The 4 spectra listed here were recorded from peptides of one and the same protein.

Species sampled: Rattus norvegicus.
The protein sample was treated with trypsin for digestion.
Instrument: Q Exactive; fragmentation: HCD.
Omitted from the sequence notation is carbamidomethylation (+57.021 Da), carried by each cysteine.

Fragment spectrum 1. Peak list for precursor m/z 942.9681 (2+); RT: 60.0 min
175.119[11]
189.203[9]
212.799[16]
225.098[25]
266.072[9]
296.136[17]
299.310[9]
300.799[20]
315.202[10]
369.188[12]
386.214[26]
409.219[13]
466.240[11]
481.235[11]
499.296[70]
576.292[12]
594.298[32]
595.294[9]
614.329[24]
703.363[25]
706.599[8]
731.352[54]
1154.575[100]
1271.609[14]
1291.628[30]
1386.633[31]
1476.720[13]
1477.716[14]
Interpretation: HSALGQHPTINDDLPNR
Confidence: 0.99
Identified fragments: y1 at 175.119, y3 at 386.214, y4 at 499.296, y5 at 614.329, y10 at 1154.575, y11 at 1291.628, y13 at 1476.720, b2 at 225.098, b3 at 296.136, b4 at 409.219, b5 at 466.240, b6 at 594.298, b7 at 731.352, b12 at 1271.609, b13 at 1386.633, y3-17 at 369.188, b6-18 at 576.292, a7 at 703.363, y13 isotope at 1477.716

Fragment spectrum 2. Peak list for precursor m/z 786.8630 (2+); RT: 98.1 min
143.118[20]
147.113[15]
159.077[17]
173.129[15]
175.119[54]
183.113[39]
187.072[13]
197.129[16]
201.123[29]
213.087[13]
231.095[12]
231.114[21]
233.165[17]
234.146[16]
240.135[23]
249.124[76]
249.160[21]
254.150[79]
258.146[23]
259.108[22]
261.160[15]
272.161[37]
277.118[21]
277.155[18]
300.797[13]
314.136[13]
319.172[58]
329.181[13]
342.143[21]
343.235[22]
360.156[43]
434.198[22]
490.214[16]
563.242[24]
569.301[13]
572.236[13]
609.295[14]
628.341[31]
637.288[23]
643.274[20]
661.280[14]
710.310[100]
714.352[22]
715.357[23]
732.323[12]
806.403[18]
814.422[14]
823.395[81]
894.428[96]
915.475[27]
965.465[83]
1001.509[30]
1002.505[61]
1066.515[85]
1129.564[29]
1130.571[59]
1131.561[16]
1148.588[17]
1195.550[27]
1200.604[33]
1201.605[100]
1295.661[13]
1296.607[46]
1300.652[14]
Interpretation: EFTETAAIFEDGSR
Confidence: 0.99
Identified fragments: y1 at 175.119, y3 at 319.172, y4 at 434.198, y5 at 563.242, y6 at 710.310, y7 at 823.395, y8 at 894.428, y9 at 965.465, y10 at 1066.515, y11 at 1195.550, y12 at 1296.607, b2 at 277.118, b2-18 at 259.108, b3-18 at 360.156, b6-18 at 661.280, b7-18 at 732.323, a2 at 249.124, int. IF-28 at 233.165, int. IF at 261.160

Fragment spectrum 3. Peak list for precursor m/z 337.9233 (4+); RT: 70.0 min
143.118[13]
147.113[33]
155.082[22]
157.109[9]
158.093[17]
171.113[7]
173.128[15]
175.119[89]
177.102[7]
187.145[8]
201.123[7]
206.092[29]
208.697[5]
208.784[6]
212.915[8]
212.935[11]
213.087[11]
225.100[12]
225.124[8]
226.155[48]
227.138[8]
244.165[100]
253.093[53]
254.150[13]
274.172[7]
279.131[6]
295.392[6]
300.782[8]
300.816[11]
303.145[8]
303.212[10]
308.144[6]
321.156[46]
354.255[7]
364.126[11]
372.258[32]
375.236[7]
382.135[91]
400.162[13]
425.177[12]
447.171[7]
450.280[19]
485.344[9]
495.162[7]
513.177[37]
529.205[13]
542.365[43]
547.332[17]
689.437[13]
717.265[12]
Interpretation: FDHEMFGLKPK
Confidence: 0.99
Identified fragments: y1 at 147.113, y2 at 244.165, y3 at 372.258, y4 at 485.344, y5 at 542.365, y6 at 689.437, b3 at 400.162, b4 at 529.205, y2-18 at 226.155, y2-17 at 227.138, int. DHE-18 at 364.126, int. DHE at 382.135, int. DHEM at 513.177

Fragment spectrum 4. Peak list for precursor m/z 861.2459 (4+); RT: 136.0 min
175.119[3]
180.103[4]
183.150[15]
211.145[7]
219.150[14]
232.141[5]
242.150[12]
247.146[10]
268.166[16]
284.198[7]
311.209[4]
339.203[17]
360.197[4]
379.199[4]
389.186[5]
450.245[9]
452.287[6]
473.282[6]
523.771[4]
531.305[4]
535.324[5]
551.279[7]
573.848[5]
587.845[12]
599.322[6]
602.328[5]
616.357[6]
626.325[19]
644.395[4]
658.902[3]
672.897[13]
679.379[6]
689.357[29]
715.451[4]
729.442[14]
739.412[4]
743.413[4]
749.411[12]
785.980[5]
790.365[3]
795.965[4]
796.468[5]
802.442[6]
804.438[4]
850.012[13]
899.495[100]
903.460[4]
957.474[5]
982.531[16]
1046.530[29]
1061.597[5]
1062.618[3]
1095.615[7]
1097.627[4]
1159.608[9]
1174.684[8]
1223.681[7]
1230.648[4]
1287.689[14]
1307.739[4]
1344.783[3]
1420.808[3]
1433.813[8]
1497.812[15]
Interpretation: VFPPNLEKPTLAIIGLIQPLGAIM[+15.9949]PISELQGR
Confidence: 0.99
Identified fragments: y1 at 175.119, y2 at 232.141, y3 at 360.197, y4 at 473.282, y5 at 602.328, y6 at 689.357, y7 at 802.442, y8 at 899.495, y8^2+ at 450.245, y9 at 1046.530, y9^2+ at 523.771, y10 at 1159.608, y11 at 1230.648, y12 at 1287.689, y14 at 1497.812, y14^2+ at 749.411, b2 at 247.146, b12 at 1307.739, b13 at 1420.808, b15^2+ at 795.965, y9-64 at 982.531, y10-64 at 1095.615, y12-64 at 1223.681, y14-64 at 1433.813, y15-18^2+ at 804.438, a2 at 219.150, int. PL-28 at 183.150, int. PL at 211.145, int. IQ at 242.150, int. PLG at 268.166, int. IIG at 284.198, int. IQP at 339.203, int. GAIM[+15.9949] at 389.186, int. LIQP at 452.287, int. PPNLE at 551.279, int. PLGAIM[+15.9949] at 599.322, int. PPNLEK at 679.379, b15^2+ isotope at 796.468

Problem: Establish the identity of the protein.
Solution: Flavin-containing monooxygenase 5 (Fmo5, Q8K4C0).

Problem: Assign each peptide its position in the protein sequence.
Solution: FDHEMFGLKPK (265-275), HSALGQHPTINDDLPNR (276-292), EFTETAAIFEDGSR (306-319), VFPPNLEKPTLAIIGLIQPLGAIMPISELQGR (356-387).

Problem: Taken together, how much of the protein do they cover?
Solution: Sequence coverage is 14% (74 of 533 residues).